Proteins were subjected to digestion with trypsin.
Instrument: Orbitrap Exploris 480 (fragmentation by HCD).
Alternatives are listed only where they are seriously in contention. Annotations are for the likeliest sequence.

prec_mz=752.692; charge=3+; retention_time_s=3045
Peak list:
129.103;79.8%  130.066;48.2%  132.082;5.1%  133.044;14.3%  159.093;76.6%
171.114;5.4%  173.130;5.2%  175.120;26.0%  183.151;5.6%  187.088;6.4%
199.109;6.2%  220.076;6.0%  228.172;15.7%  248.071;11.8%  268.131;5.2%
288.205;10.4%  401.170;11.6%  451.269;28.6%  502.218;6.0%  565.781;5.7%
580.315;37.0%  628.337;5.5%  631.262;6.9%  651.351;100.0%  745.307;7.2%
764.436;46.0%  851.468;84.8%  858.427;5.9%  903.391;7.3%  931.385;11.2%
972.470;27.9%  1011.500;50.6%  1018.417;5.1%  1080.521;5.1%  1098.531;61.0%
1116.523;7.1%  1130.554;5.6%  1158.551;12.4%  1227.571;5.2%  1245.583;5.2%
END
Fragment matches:
immonium C(cam): 133.044
immonium W: 159.093
int PT-CO: 171.114
y1: 175.120
int PT: 199.109
int SC[Carbamidomethyl]-CO: 220.076
b2: 228.172
int SC[Carbamidomethyl]: 248.071
y2: 288.205
int PTSN[Deamidated]: 401.170
y3: 451.269
int PTSN[Deamidated]T: 502.218
y4: 580.315
b6: 628.337
int PTSN[Deamidated]TE: 631.262
y5: 651.351
y6: 764.436
y7: 851.468
b8: 858.427
b10: 972.470
y8: 1011.500
y9-H2O: 1080.521
y9: 1098.531
a11: 1130.554
b11: 1158.551
b12-H2O: 1227.571
b12: 1245.583
Hits:
1. KVPTSN[Deamidated]TEGGWSC[Carbamidomethyl]SLAEYIR - probable, 95%
Molecular formula: C97H150N26O34S; Theoretical neutral mass: 2255.0528 Da; Residues whose order the peaks leave open: K1-V2, P3-N6, T7-E8